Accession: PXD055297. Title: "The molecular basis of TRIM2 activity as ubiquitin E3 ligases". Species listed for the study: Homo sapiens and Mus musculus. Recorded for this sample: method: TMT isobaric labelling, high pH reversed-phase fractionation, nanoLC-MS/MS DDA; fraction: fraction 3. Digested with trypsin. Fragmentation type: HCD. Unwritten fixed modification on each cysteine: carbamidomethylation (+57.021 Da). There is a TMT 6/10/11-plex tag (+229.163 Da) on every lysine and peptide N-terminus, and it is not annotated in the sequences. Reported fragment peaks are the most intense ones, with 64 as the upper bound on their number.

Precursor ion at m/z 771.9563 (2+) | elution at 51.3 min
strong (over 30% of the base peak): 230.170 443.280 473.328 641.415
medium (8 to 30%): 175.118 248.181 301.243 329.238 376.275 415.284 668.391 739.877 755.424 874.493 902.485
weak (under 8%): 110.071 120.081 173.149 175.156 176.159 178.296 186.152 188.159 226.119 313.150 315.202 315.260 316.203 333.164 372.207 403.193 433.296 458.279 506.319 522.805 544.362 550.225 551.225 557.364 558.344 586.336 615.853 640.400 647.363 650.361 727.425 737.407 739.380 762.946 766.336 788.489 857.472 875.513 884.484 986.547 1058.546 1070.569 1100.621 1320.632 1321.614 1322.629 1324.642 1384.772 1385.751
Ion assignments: Imm-F at 120.081, internal PQ at 226.119, tag ion at 230.170, a1 at 301.243, internal PQS at 313.150, b1 at 329.238, y1 at 376.275, internal SFPA at 403.193, a2 at 415.284, b2 at 443.280, y2 at 473.328, y3 at 544.362, a4 at 640.400, y4 at 641.415, b4 at 668.391, a5 at 727.425, b5-18 at 737.407, b5 at 755.424, prec-18^2 at 762.946, y5 at 788.489, a6 at 874.493, y6 at 875.513, b6-18 at 884.484, b6 at 902.485, y7-17 at 986.547, b8 at 1070.569, y8 at 1100.621
Best match: VNPQSFPAPK
Estimated confidence: near certain
Elemental formula: C66[13C]8H117N15[15N]2O18
Monoisotopic mass: 1541.8972 Da
Intensity explained: 72%
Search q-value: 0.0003
Neutral mass: 1541.898 Da